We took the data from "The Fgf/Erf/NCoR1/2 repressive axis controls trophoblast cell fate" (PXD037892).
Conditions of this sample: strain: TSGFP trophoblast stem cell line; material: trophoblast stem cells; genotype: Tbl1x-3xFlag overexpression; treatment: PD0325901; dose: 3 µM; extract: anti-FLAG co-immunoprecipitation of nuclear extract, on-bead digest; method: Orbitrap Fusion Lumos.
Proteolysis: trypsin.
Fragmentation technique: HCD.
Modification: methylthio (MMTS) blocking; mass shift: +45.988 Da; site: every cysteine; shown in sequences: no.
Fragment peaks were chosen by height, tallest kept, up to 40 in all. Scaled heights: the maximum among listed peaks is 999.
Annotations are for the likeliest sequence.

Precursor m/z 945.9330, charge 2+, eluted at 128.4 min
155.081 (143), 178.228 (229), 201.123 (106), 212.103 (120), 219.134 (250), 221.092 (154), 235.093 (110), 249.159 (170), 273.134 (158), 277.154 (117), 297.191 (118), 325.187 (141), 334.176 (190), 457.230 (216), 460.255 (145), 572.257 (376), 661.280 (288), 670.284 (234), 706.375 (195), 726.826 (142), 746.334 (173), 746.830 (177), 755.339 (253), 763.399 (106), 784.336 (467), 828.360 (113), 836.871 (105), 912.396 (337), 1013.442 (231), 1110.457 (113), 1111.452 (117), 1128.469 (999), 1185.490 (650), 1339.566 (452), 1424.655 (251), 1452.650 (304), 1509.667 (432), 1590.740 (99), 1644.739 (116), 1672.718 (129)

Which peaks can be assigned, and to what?
b9 1128.47, b10 1185.49, b6 784.34, b12 1339.57, b14 1509.67, b4 572.26, b7 912.40, b13 1452.65, b12-H2O++ 661.28, b14++ 755.34, a13 1424.66, y2 219.13, b12++ 670.28, b8 1013.44, b3 457.23, y7 706.38, internal-LGY 334.18, b14-NH3++ 746.83, b14-H2O++ 746.33, internal-YL-CO 249.16, a2 273.13, internal-GY 221.09, internal-GP 155.08, b13++ 726.83, internal-GPGL 325.19, internal-GPG 212.10, b9-NH3 1111.45, internal-YL 277.15, b15-NH3++ 828.36, b9-H2O 1110.46, y2-H2O 201.12, y8 763.40, b15++ 836.87, y15 1590.74

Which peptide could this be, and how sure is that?
1) NWRDPDQTDGPGLGYLS, near certain, 99%

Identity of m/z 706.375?
At m/z 706.375: y7, corresponding to the last 7 residues (PGLGYLS), charge 1+.

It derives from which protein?
Gelsolin (Gsn, P13020), residues 393 to 409.

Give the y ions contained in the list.
y2, y7, y8 and y15.

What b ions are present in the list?
b3, b4, b6, b7, b8, b9, b10, b12, b13, b14 and b15.